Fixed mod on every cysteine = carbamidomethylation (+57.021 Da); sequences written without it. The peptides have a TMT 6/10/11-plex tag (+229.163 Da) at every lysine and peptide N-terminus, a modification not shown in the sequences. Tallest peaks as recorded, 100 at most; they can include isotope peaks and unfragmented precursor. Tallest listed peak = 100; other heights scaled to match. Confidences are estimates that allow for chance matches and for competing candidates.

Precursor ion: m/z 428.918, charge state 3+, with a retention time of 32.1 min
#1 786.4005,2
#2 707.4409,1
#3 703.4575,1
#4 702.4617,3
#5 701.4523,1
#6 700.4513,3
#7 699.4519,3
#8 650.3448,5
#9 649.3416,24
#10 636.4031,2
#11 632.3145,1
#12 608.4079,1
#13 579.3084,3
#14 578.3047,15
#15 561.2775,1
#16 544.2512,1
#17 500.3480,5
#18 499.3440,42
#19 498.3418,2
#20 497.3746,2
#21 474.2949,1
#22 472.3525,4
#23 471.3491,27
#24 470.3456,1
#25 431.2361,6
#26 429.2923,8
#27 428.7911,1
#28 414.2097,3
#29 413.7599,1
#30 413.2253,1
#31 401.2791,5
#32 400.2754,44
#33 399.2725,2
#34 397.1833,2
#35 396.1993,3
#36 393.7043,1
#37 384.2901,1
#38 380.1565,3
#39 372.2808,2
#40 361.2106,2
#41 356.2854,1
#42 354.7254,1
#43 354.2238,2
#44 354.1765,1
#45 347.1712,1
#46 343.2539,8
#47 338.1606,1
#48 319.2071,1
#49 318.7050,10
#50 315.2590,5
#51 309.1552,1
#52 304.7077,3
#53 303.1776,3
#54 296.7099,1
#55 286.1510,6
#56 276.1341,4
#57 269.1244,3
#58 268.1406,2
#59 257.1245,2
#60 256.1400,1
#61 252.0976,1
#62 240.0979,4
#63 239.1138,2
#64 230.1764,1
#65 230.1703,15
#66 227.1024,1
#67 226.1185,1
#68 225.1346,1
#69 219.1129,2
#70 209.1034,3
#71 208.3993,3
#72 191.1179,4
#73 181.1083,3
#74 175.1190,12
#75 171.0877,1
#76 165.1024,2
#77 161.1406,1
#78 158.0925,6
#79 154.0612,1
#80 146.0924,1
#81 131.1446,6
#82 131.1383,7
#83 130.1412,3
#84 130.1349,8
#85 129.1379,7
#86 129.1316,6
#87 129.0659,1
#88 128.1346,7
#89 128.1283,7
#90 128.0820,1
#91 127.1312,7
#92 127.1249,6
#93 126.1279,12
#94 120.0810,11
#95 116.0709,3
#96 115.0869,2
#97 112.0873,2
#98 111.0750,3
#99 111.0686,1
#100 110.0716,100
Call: IGVHAFQQR 99%
Modified residues: only the fixed ones
Formula: C55[13C]4H94N17[15N]O14
Matched intensity: 85%
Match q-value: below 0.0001
From protein: Ubiquitin-like protein ISG15 (ISG15, P05161)
Location: 36-44
Residues the ladder does not order: none
Peak labels:
| m/z | ion |
|---|---|
| 110.0716 | Imm-H |
| 111.0750 | Imm-H 13C |
| 112.0873 | Imm-R-NH3 |
| 120.0810 | Imm-F |
| 126.1279 | reporter |
| 127.1249 | reporter |
| 127.1312 | reporter |
| 128.1283 | reporter |
| 128.1346 | reporter |
| 129.1316 | reporter |
| 129.1379 | reporter |
| 130.1349 | reporter |
| 130.1412 | reporter |
| 131.1383 | reporter |
| 131.1446 | reporter |
| 158.0925 | y1-NH3 |
| 175.1190 | y1 |
| 181.1083 | int(HA-CO) |
| 191.1179 | int(AF-CO) |
| 209.1034 | int(HA) |
| 219.1129 | int(AF) |
| 230.1703 | whole tag |
| 257.1245 | int(QQ) |
| 276.1341 | int(FQ) |
| 286.1510 | y2-NH3 |
| 303.1776 | y2 |
| 315.2590 | a1 |
| 318.7050 | b4^2+ |
| 319.2071 | b4^2+ 13C |
| 343.2539 | b1 |
| 347.1712 | int(AFQ) |
| 354.2238 | b5^2+ |
| 354.7254 | b5^2+ 13C |
| 372.2808 | a2 |
| 393.7043 | y6^2+ |
| 400.2754 | b2 |
| 401.2791 | b2 13C |
| 413.2253 | y3-H2O |
| 414.2097 | y3-NH3 |
| 431.2361 | y3 |
| 471.3491 | a3 |
| 472.3525 | a3 13C |
| 499.3440 | b3 |
| 500.3480 | b3 13C |
| 561.2775 | y4-NH3 |
| 578.3047 | y4 |
| 579.3084 | y4 13C |
| 608.4079 | a4 |
| 632.3145 | y5-NH3 |
| 636.4031 | b4 |
| 649.3416 | y5 |
| 650.3448 | y5 13C |
| 707.4409 | b5 |
| 786.4005 | y6 |

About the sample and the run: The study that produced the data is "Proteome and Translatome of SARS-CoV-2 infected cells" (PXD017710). Organism(s): Homo sapiens. Experimental condition: run type: fraction series; material: cells; fraction: 7. Enzyme: trypsin. Setup: Q Exactive HF, HCD.